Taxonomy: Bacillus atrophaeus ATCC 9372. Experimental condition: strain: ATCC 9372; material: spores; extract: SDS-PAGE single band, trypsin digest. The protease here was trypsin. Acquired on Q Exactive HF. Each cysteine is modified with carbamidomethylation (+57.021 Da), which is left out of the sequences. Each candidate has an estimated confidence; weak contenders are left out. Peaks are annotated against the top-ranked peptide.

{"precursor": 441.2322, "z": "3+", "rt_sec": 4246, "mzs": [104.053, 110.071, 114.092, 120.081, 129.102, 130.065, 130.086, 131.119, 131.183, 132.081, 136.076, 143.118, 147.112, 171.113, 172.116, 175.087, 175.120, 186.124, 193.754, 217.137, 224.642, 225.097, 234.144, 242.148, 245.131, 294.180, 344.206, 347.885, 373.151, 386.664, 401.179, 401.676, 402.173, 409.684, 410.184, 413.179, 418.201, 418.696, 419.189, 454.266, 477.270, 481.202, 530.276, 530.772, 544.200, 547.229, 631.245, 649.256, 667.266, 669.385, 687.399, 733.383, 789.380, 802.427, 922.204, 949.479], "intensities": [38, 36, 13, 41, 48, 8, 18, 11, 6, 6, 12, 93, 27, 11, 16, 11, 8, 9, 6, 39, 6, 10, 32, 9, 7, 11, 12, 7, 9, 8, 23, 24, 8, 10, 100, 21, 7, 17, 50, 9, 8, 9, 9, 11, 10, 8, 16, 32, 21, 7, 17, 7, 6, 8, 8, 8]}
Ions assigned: 104.053 imm M | 120.081 imm F | 129.102 y1-H2O | 130.086 y1-NH3 | 147.112 y1 | 175.087 y3^2 | 217.137 a2 | 234.144 y2 | 245.131 b2 | 344.206 y6^2 | 454.266 internal-DPIK | 477.270 y4 | 530.276 y9-H2O^2 | 530.772 y9-NH3^2 | 669.385 y6-H2O | 687.399 y6 | 802.427 y7
Matches:
* MLQFDPIKDSK 0.99
PTMs: none; Formula: C59H96N14O18S; Mass error: -0.0 ppm; Intensity explained: 34%; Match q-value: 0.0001; Organism: Bacillus atrophaeus; Observed mass: 1320.675 Da